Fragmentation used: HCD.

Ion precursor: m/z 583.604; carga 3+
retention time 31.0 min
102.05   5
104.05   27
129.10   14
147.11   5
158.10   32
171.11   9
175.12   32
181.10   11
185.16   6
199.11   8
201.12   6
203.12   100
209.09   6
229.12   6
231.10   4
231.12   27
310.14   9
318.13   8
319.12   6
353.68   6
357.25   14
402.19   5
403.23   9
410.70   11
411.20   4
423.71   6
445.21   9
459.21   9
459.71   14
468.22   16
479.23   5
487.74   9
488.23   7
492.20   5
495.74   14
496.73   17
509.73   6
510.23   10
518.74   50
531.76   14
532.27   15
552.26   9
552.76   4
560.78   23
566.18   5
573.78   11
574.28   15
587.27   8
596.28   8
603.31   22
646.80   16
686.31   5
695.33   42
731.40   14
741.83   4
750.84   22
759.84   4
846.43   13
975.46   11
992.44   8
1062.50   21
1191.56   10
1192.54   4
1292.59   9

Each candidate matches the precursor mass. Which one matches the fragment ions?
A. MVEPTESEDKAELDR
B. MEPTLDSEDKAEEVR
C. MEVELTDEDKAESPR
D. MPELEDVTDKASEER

Selected: A, MVEPTESEDKAELDR. Matched b and y ions: 17 for A, 10 for B, 2 for C and 2 for D.

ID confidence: 0.99
Matched peaks:
| m/z | ion |
|---|---|
| 102.05 | immonium E |
| 104.05 | immonium M |
| 171.11 | int PT-CO |
| 175.12 | y1+ |
| 181.10 | int PT-H2O |
| 199.11 | int PT |
| 201.12 | int VE-CO |
| 203.12 | a2+ |
| 229.12 | int VE |
| 231.10 | int TE |
| 231.12 | b2+ |
| 403.23 | y3+ |
| 423.71 | y7++ |
| 479.23 | y8-H2O++ |
| 531.76 | y9++ |
| 532.27 | y4+ |
| 587.27 | y10-H2O++ |
| 596.28 | y10++ |
| 603.31 | y5+ |
| 646.80 | y11++ |
| 695.33 | y12++ |
| 731.40 | y6+ |
| 750.84 | y13-H2O++ |
| 759.84 | y13++ |
| 846.43 | y7+ |
| 975.46 | y8+ |
| 1062.50 | y9+ |
| 1191.56 | y10+ |
| 1292.59 | y11+ |